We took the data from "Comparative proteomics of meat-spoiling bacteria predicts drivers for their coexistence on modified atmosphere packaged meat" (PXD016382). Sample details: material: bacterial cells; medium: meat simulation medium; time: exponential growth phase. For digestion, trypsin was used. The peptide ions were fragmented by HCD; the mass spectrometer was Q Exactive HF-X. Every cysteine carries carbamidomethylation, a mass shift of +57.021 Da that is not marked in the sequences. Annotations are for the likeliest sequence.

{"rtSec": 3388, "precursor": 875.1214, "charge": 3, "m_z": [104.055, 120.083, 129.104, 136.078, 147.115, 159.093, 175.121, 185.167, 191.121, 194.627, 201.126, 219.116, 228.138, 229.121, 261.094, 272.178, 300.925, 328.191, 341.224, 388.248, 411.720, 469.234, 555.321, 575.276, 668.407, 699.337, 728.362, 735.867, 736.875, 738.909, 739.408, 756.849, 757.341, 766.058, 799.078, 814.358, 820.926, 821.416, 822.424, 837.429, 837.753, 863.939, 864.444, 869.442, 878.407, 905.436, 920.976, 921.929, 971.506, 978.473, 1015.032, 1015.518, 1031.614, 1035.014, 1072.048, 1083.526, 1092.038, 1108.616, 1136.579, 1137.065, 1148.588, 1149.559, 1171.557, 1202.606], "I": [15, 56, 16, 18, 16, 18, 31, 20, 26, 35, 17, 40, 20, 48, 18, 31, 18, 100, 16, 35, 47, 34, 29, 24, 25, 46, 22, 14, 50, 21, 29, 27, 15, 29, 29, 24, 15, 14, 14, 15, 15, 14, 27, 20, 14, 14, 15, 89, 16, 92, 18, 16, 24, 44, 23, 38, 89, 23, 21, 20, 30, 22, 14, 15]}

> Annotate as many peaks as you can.
- 175.12: y1
- 388.25: y3
- 194.63: y3 2+
- 411.72: y7 2+
- 469.23: y8 2+
- 575.28: y10 2+
- 699.34: y12 2+
- 756.85: y13 2+
- 814.36: y14 2+
- 878.41: y15 2+
- 921.93: y16 2+
- 978.47: y17 2+
- 1035.01: y18 2+
- 1092.04: y19 2+
- 1148.59: y20 2+
- 766.06: y20 3+
- 799.08: y21 3+
- 229.12: b2
- 328.19: b3
- 555.32: b5
- 668.41: b6
- 1083.53: y19-NH3 2+
- 201.13: a2
- 869.44: precursor-NH3 3+
- 228.14: internal IN
- 341.22: internal INL
- 120.08: Imm-F
- 136.08: Imm-Y

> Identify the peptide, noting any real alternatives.
LDVINLISKDDTFPDDYVGDGRR
Confidence in the match: very strong
Other contenders: none